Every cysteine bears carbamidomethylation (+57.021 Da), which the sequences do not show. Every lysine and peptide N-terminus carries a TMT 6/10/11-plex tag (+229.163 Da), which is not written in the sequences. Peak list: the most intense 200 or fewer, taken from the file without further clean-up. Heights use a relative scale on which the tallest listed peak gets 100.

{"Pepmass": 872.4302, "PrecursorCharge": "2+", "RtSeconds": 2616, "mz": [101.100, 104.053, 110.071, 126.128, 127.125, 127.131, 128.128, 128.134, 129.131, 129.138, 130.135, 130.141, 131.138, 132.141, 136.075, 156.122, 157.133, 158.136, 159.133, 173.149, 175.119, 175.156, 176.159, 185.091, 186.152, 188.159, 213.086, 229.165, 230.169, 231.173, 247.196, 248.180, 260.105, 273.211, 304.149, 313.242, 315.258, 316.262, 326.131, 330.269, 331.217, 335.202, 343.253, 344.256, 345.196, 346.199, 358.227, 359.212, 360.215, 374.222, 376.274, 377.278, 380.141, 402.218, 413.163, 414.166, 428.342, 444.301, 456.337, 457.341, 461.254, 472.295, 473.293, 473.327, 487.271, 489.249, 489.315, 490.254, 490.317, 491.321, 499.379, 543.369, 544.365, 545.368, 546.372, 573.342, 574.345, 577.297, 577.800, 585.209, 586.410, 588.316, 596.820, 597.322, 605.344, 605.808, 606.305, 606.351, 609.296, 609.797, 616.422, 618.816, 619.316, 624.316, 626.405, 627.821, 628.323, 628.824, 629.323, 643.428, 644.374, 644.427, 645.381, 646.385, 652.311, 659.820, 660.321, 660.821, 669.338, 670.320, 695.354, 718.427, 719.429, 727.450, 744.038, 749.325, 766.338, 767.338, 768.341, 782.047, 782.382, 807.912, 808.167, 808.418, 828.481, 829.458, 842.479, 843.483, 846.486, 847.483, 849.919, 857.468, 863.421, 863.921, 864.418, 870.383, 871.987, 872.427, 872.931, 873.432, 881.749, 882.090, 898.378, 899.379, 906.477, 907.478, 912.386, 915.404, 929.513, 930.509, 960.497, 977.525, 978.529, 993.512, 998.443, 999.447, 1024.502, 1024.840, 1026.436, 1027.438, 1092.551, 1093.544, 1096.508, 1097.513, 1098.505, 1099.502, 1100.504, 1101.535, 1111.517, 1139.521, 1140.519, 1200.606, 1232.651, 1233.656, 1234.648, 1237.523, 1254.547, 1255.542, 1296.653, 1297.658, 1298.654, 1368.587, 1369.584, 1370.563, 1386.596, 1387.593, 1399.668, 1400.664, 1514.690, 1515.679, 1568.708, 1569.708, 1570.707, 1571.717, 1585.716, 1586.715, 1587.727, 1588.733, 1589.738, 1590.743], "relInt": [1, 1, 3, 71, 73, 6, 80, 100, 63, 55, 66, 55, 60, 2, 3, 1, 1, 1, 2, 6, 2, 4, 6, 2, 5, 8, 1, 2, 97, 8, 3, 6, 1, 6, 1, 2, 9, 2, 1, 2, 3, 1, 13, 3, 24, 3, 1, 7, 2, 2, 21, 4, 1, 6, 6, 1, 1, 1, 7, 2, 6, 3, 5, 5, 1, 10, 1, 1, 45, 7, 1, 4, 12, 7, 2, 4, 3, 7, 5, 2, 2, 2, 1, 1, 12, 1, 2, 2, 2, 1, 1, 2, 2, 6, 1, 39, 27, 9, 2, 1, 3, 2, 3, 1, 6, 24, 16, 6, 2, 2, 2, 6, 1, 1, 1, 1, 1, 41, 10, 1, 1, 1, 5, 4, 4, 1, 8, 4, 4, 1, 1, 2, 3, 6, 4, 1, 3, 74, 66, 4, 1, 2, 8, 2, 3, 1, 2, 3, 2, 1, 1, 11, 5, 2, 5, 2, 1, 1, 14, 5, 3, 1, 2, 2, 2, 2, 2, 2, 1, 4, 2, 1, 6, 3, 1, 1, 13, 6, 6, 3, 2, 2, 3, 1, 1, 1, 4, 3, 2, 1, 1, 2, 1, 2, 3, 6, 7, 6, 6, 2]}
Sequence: DGSYDMQIDNK
Estimated confidence: firm, 99%
Competing matches: nothing close
Modifications: only the fixed ones
Formula: C68[13C]8H120N16[15N]2O26S
Theoretical neutral mass: 1742.8551 Da
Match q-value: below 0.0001
Protein match: Methylcrotonoyl-CoA carboxylase subunit alpha, mitochondrial (Mccc1, Q99MR8)
Protein's organism: Mus musculus
Neutral mass: 1742.846 Da
Residues the ladder does not order: none
Identified fragments:
104.053,immonium M
126.128,tag reporter
127.125,tag reporter
127.131,tag reporter
128.128,tag reporter
128.134,tag reporter
129.131,tag reporter
129.138,tag reporter
130.135,tag reporter
130.141,tag reporter
131.138,tag reporter
132.141,tag reporter 13C
136.075,immonium Y
230.169,whole tag
231.173,whole tag 13C
345.196,b1
346.199,b1 13C
374.222,a2
376.274,y1
377.278,y1 13C
402.218,b2
461.254,a3
473.293,y2-17
489.249,b3
490.254,b3 13C
490.317,y2
491.321,y2 13C
588.316,y3-17
605.344,y3
606.351,y3 13C
624.316,a4
652.311,b4
718.427,y4
719.429,y4 13C
749.325,b5-18
767.338,b5
768.341,b5 13C
828.481,y5-18
829.458,y5-17
846.486,y5
847.483,y5 13C
863.421,parent-18^2
863.921,parent-17^2
864.418,parent-17^2 13C
870.383,a6
872.427,parent^2
872.931,parent^2 13C
873.432,parent^2 13C2
898.378,b6
899.379,b6 13C
960.497,y6-17
977.525,y6
978.529,y6 13C
998.443,a7
999.447,a7 13C
1026.436,b7
1027.438,b7 13C
1092.551,y7
1139.521,b8
1140.519,b8 13C
1237.523,b9-17
1254.547,b9
1255.542,b9 13C
1368.587,b10
1369.584,b10 13C
1399.668,y10
1400.664,y10 13C

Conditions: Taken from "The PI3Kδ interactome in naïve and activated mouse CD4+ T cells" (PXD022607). The sample originates from Mus musculus. Sample details: material: CD4+ T cell blasts; extract: streptavidin affinity purification; mixed: p110δ-AviTag vs control pull-down, unstimulated vs TCR-stimulated. The protease used was trypsin. Peptides were fragmented with HCD and the spectra were recorded on Q Exactive Plus.